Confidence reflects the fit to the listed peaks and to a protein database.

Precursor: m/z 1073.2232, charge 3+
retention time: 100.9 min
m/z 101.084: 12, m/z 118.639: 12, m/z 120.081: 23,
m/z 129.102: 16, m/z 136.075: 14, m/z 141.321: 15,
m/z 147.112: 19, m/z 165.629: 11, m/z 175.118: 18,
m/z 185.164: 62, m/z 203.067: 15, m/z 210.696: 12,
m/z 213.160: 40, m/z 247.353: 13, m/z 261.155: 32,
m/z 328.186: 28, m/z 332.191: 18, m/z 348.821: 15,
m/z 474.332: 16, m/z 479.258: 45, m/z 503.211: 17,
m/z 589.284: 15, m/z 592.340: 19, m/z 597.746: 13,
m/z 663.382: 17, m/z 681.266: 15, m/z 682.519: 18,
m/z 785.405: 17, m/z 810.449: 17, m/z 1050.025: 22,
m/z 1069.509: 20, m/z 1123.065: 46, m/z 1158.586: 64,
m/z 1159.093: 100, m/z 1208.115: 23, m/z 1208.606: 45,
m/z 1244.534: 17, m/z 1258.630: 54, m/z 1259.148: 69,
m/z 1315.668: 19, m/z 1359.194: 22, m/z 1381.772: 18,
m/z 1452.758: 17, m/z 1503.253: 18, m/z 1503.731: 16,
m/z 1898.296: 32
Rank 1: VLDSSSLTVAFDETTSIADVDKLFAIFAGGK
Probability: 0.90
Runners-up: nothing close
Elemental formula: C145H229N33O49
Theoretical neutral mass: 3216.6442 Da
Error: +1.1 ppm
Bond coverage: 14 of 30
Source protein: Glycine cleavage system P protein (AXG93_1062s1130, A0A176W5Y8)
Position in protein: 488-518
Measured neutral mass: 3216.648 Da
Order not fixed by the main ion series: V1-L2, F11-L23
Peak labels:
- 147.112: y1 +K
- 261.155: y3 +GG
- 332.191: y4 +A
- 479.258: y5 +F
- 592.340: y6 +I
- 663.382: y7 +A
- 810.449: y8 +F
- 1123.065: y21 2+
- 1158.586: y22 2+ +A
- 1208.115: y23 2+ +V
- 1258.630: y24 2+ +T
- 1503.253: y29 2+
- 213.160: b2 +VL
- 328.186: b3 +D
- 589.284: b6 +SSS
- 129.102: y1-H2O
- 785.405: b8-H2O
- 185.164: a2
- 203.067: DS internal
- 120.081: imm. F
- 1159.093: y22 2+ iso1
- 1208.606: y23 2+ iso1

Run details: The sample was obtained from Marchantia polymorpha. Experimental condition: run type: fraction series; material: thallus with rhizoids; pooled conditions: Tak-1, Tak-2, Mpfer-1, Mpmri-1; extract: strong cation exchange fractionation; fraction: SCX fraction 7. The protease here was trypsin. Instrument = Q Exactive Plus; fragmentation = HCD.